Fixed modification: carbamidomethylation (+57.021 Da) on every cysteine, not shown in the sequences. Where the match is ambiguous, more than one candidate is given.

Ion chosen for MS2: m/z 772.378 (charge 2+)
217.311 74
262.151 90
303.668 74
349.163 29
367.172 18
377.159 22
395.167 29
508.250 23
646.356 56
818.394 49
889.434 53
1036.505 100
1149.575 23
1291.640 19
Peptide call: EAGHLFAGDGIVDSR
Match probability: 90%
Calculated monoisotopic mass: 1542.7427 Da
Bonds covered: 6 of 14
Measured neutral mass: 1542.741 Da
Residues the ladder does not order: E1-H4, G8-D9, G10-D13, S14-R15
Peak assignments: 262.151 is y2; 367.172 is a4; 377.159 is b4-H2O; 395.167 is b4; 508.250 is b5; 646.356 is y6; 818.394 is y8; 889.434 is y9; 1036.505 is y10; 1149.575 is y11

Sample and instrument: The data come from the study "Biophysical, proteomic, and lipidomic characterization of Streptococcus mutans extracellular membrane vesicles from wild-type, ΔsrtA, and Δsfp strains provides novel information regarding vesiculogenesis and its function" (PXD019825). Species: Streptococcus mutans serotype C. Sample conditions: material: cytoplasmic membrane; medium: Terleckyj defined medium; genotype: wild type. Proteins were proteolysed with trypsin. The experiment used Q Exactive HF as its mass spectrometer.